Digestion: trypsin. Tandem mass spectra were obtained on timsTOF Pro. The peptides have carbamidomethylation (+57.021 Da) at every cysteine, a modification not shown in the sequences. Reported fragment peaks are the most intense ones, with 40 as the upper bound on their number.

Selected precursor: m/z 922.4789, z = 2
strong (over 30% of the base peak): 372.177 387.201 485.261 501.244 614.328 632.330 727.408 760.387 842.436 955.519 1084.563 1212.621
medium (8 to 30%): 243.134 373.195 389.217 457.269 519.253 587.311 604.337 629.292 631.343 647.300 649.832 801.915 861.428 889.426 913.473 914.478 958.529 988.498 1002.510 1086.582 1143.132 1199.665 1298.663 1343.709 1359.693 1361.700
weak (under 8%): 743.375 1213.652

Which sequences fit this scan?
LEELFQEIDLLNPDR
Assignment confidence: 99%

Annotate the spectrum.
501.24,y4
842.44,y7
372.18,b3
955.52,y8
387.20,y3
1212.62,y10
1084.56,y9
632.33,b5
485.26,b4
760.39,b6
614.33,y5
727.41,y6
604.34,a5
1359.69,y11
889.43,b7
1002.51,b8
457.27,a4
243.13,b2
389.22,int(LFQ)
1343.71,b11
913.47,precursor-H2O++